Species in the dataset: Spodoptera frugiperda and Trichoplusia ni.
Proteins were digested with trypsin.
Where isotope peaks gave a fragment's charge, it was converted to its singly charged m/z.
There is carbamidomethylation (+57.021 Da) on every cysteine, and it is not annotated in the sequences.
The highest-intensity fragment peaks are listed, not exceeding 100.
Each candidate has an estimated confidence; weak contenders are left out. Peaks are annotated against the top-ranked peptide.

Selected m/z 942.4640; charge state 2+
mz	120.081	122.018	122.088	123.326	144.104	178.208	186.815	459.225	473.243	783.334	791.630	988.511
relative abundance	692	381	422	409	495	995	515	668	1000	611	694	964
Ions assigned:
| m/z | ion |
|---|---|
| 988.511 | y9 |
| 473.243 | b4 |
| 783.334 | b6 |
| 459.225 | y4-NH3 |
| 120.081 | immonium F |
Best match: (-17.03)-QLTFM(+15.99)YLANDVIQNSK (low, 60%) or anything else (low, 40%)
Measured neutral mass: 1882.913 Da